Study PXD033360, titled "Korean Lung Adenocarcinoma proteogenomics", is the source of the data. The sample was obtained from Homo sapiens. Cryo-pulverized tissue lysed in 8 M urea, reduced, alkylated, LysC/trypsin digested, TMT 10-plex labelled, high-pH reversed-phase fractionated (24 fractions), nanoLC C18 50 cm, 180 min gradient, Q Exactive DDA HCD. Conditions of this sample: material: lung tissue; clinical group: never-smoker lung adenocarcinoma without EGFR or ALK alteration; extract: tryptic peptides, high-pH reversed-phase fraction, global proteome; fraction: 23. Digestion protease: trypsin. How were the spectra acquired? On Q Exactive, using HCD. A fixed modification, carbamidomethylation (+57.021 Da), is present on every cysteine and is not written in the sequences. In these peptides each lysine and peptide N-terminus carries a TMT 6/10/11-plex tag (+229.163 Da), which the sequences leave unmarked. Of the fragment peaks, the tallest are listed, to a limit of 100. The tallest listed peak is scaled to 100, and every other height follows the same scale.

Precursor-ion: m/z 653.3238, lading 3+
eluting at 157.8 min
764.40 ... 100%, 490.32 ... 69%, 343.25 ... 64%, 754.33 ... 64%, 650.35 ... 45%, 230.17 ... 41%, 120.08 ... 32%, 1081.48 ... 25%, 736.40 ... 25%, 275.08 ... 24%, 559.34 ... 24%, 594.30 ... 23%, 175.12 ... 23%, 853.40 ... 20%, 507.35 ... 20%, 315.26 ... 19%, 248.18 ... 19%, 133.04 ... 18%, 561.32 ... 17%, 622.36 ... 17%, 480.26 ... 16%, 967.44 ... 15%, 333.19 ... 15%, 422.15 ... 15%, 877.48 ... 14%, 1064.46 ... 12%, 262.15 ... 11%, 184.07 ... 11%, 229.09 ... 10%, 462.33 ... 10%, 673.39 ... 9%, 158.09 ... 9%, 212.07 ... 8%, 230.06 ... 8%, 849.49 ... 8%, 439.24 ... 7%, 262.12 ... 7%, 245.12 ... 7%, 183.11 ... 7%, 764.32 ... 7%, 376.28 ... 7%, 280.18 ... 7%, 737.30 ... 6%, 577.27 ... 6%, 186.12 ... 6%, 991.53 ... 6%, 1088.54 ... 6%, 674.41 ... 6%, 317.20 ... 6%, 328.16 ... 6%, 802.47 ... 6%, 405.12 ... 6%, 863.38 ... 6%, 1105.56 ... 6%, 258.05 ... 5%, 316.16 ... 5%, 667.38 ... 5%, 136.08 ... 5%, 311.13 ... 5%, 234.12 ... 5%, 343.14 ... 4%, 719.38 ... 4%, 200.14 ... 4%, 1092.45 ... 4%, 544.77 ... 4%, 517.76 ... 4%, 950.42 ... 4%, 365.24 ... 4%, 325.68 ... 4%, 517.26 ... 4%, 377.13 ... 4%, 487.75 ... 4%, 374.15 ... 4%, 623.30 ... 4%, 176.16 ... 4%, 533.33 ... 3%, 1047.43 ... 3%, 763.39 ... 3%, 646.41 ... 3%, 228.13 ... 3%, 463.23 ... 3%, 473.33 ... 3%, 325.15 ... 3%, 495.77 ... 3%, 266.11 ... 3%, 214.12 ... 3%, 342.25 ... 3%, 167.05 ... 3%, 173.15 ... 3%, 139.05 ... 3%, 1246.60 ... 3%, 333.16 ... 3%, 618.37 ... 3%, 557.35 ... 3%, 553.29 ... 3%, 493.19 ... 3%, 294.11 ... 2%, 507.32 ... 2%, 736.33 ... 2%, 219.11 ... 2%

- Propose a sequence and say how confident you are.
  LFCNINNVCNFASR, probability 99%

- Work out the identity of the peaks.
  120.08 imm F, 133.04 imm C(cam), 158.09 y1-NH3, 175.12 y1, 186.12 int NV-CO, 200.14 int NI-CO, 214.12 int NV, 219.11 int FA, 228.13 int NI, 229.09 int NN, 230.17 whole tag, 234.12 int NF-CO, 245.12 y2-NH3, 262.12 int NF, 262.15 y2, 275.08 int CN, 315.26 a1, 316.16 y3-NH3, 328.16 int NNV, 333.16 int NFA, 333.19 y3, 343.25 b1, 374.15 int NVC, 422.15 int FCN, 462.33 a2, 463.23 y4-NH3, 480.26 y4, 490.32 b2, 493.19 int CNFA, 577.27 y5-NH3, 594.30 y5, 622.36 a3, 650.35 b3, 736.40 a4, 737.30 y6-NH3, 754.33 y6, 764.40 b4, 849.49 a5, 853.40 y7, 877.48 b5, 950.42 y8-NH3, 967.44 y8, 991.53 b6, 1064.46 y9-NH3, 1081.48 y9, 1088.54 b7-NH3, 1105.56 b7

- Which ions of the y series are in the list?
  y1, y2, y3, y4, y5, y6, y7, y8 and y9.